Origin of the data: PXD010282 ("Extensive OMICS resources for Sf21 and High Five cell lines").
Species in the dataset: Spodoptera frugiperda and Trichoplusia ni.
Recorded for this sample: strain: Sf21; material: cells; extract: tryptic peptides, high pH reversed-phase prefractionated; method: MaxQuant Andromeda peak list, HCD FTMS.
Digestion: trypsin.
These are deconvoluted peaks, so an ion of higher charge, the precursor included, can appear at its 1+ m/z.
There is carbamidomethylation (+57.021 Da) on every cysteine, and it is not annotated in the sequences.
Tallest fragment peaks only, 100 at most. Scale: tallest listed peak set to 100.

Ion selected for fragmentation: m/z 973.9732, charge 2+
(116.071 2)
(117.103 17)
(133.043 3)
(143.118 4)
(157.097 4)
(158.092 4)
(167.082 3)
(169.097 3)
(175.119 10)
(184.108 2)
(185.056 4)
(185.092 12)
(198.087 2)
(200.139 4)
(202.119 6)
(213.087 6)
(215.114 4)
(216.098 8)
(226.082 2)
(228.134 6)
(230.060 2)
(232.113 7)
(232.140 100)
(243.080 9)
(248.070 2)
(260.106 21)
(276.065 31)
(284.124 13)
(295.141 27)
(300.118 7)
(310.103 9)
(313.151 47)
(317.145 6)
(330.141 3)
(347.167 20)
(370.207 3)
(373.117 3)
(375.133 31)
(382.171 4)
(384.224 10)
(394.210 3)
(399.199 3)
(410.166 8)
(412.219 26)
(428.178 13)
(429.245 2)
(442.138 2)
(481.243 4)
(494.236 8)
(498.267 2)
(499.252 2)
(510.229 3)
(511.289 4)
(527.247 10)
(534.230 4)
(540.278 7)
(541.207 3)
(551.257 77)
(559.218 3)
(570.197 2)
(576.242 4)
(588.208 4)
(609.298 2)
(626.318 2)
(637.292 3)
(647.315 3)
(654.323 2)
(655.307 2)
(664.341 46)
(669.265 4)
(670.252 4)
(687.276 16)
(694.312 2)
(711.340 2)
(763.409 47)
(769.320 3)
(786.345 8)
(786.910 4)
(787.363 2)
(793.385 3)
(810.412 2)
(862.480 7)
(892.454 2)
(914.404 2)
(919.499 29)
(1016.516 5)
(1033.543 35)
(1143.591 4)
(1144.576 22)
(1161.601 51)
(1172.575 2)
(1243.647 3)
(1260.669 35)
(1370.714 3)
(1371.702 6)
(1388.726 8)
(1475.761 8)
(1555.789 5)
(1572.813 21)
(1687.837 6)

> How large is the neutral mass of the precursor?
1945.932 Da, found by subtracting 1.00728 from the m/z and multiplying the difference by 2.

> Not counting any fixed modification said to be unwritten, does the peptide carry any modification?
No, none.

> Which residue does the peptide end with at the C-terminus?
R (arginine).

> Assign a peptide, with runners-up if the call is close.
VCDPSQVQNGVVIGFDGR
Assignment confidence: very high, 99%

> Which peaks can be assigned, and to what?
175.119 y1
232.140 y2
347.167 y3
494.236 y4
551.257 y5
664.341 y6
763.409 y7
862.480 y8
919.499 y9
1033.543 y10
1161.601 y11
1260.669 y12
1388.726 y13
1475.761 y14
1572.813 y15
786.910 y15^2
1687.837 y16
260.106 b2
375.133 b3
559.218 b5
687.276 b6
786.345 b7
914.404 b8
158.092 y1-17
215.114 y2-17
330.141 y3-17
534.230 y5-17
647.315 y6-17
1016.516 y10-17
1143.591 y11-18
1144.576 y11-17
1243.647 y12-17
1370.714 y13-18
1371.702 y13-17
1555.789 y15-17
541.207 b5-18
669.265 b6-18
670.252 b6-17
769.320 b7-17
232.113 a2
157.097 int GV
167.082 int PS-18
185.092 int PS
198.087 int SQ-18
200.139 int QV-28
213.087 int DP
216.098 int SQ
228.134 int QV
248.070 int CD-28
276.065 int CD
295.141 int PSQ-18
300.118 int DPS
313.151 int PSQ
370.207 int NGVV
373.117 int CDP
399.199 int VQNG
412.219 int PSQV
428.178 int DPSQ
540.278 int PSQVQ
654.323 int PSQVQN
133.043 Imm-C(cam)

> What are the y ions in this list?
y1, y2, y3, y4, y5, y6, y7, y8, y9, y10, y11, y12, y13, y14, y15 and y16.

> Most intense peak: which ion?
m/z 232.140 is due to y2, that is, the last 2 residues (GR), charge 1+.